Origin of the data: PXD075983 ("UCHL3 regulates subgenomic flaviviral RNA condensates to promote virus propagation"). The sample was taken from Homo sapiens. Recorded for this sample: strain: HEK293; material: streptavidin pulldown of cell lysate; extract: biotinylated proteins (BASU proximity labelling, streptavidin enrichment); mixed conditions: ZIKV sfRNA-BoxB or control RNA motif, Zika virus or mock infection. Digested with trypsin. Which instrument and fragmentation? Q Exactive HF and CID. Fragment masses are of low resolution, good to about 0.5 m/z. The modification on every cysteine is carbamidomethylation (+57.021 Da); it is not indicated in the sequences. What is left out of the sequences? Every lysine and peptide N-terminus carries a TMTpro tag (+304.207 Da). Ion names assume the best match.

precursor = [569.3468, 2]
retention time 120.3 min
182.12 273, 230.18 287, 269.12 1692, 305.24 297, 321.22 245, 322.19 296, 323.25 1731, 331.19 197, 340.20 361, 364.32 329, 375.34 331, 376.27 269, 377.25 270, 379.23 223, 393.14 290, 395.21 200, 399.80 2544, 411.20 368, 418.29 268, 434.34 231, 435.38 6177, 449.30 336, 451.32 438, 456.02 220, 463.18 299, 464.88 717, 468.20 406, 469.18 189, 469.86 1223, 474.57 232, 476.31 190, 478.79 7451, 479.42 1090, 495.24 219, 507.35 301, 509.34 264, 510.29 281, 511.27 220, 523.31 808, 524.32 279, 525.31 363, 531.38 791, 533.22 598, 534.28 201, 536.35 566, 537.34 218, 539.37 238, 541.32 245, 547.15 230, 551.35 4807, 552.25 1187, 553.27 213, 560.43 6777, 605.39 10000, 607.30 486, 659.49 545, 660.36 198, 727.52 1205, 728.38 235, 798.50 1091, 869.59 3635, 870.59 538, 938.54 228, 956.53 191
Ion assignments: 560.43 -> prec-18^2+; 869.59 -> b(6); 269.12 -> y(2); 727.52 -> b(4); 798.50 -> b(5); 531.38 -> b(2); 870.59 -> b(6) isotope; 607.30 -> y(6); 411.20 -> y(4); 340.20 -> y(3); 322.19 -> y(3)-18; 393.14 -> y(4)-18; 510.29 -> y(5); 182.12 -> y(1); 418.29 -> b(1); 728.38 -> b(4) isotope; 938.54 -> b(7)-18; 956.53 -> b(7)
Proposed peptide: ILPVAASY
Confidence in the match: confident, 99%
Other possibilities: none
Molecular formula: C48[13C]7H89N9[15N]2O14
Monoisotopic mass: 1136.6766 Da
Error: +2.1 ppm
Explained intensity: 28%
Protein match: Gamma-tubulin complex component 2 (TUBGCP2, Q9BSJ2)
Position in protein: 263-270
Taxon: Homo sapiens
Observed mass: 1136.679 Da
Peptide ends: one end was not made by the enzyme
Residues the ladder does not order: none